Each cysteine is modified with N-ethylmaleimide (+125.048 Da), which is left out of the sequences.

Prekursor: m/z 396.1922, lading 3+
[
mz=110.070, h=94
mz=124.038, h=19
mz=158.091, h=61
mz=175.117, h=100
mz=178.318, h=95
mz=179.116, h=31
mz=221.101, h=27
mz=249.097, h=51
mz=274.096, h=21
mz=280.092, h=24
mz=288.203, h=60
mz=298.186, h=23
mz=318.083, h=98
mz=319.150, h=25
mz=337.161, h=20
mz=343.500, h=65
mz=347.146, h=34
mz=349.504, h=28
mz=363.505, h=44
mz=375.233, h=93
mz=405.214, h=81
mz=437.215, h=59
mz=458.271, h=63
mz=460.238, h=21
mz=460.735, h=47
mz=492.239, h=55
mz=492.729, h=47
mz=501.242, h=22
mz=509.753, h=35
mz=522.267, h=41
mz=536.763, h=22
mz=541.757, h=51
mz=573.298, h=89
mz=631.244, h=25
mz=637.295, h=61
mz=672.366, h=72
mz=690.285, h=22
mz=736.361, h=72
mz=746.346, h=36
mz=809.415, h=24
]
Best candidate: NAQHVDM(+15.99)SIR, 0.99
Modified residues: oxidation on M7
Error: -1.1 ppm
Order not shown by the fragments: none
Peak labels: {"imm. H": 110.07, "a2": 158.09, "y1": 175.12, "y3-H2O++": 179.12, "y2": 288.20, "y5++": 319.15, "AQH internal": 337.16, "y3": 375.23, "y7-CH4SO++": 405.21, "y7++": 437.22, "y4-CH4SO": 458.27, "y8-H2O++": 492.24, "y8-NH3++": 492.73, "y8++": 501.24, "y4": 522.27, "y9++": 536.76, "y5-CH4SO": 573.30, "y5": 637.30, "y6-CH4SO": 672.37, "y6": 736.36}

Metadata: Species listed for the study: Yarrowia lipolytica and Rhodotorula toruloides. Sample conditions: strain: IFO0880; material: cells; method: label-free data-dependent acquisition, Orbitrap Fusion Lumos. Digest: trypsin. Fragmentation | HCD.